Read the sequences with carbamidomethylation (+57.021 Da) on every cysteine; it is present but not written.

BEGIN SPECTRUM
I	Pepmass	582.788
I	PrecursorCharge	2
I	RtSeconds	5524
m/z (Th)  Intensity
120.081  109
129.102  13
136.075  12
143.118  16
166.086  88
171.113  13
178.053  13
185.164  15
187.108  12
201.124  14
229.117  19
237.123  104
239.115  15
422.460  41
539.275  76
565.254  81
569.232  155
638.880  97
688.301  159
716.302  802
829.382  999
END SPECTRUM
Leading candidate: THSDQFLVAF
Estimated probability: 99%
PTMs: none; Elemental formula: C54H77N13O16; Intensity explained: 86%; Bonds covered: 6 of 9; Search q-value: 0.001; Specificity: one end was not made by the enzyme
Assigned peaks:
| m/z | ion |
|---|---|
| 120.081 | F immonium |
| 143.118 | internal-VA-CO |
| 166.086 | y1 |
| 171.113 | internal-VA |
| 237.123 | y2 |
| 239.115 | b2 |
| 569.232 | b5 |
| 688.301 | a6 |
| 716.302 | b6 |
| 829.382 | b7 |

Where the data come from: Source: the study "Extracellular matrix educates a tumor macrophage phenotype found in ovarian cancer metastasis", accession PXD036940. The sample under study is from Homo sapiens. Conditions of this sample: clinical group: ovarian cancer metastasis; extract: ECM enrichment, urea solubilization, trypsin digest. Enzyme: trypsin. Instrument of acquisition: Q Exactive.